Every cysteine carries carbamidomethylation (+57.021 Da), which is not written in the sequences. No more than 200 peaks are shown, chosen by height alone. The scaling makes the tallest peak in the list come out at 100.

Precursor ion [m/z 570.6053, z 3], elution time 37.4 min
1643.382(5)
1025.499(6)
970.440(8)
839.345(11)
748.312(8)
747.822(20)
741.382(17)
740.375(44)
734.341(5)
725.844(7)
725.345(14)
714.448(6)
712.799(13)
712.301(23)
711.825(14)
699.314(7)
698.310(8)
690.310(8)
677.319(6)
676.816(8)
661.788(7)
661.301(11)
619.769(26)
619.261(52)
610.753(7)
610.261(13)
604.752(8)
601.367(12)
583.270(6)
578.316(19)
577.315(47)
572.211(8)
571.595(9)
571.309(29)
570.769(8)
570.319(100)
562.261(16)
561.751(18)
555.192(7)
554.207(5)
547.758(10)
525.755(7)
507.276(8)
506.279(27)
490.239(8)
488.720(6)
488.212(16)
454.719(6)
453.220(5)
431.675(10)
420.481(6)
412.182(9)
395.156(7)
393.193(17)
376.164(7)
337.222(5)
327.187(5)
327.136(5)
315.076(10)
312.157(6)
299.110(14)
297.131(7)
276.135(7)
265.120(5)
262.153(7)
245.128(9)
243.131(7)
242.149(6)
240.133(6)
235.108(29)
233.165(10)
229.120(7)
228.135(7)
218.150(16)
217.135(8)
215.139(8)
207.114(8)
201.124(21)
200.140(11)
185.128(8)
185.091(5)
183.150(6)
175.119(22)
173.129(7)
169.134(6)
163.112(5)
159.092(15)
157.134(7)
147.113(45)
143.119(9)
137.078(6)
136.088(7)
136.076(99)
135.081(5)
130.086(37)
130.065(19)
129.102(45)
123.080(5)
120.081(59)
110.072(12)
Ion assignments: 175.119 (y1), 262.153 (y2), 393.193 (y3), 506.279 (y4), 577.315 (y5), 740.375 (y6), 1025.499 (y9), 412.182 (b4), 572.211 (b5), 970.440 (b9), 245.128 (y2-17), 376.164 (y3-17), 698.310 (y12-18^2+), 734.341 (y13-17^2+), 395.156 (b4-17), 554.207 (b5-18), 555.192 (b5-17), 839.345 (b8-18), 136.076 (Y immonium), 137.078 (Y immonium isotope), 578.316 (y5 isotope), 741.382 (y6 isotope)
Leading candidate: QPADCLDGLYALMSR
Estimated confidence: 99%
Mods: only the fixed ones
Chemical formula: C72H116N20O24S2
Calculated mass: 1708.7913 Da
Precursor error: +1.6 ppm
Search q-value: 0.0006
Order not shown by the fragments: Q1-D4, D7-L9

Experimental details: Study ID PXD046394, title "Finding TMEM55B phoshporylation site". organism=Homo sapiens. Proteolysis: trypsin. Spectra from Orbitrap Fusion Lumos, fragmentation method HCD.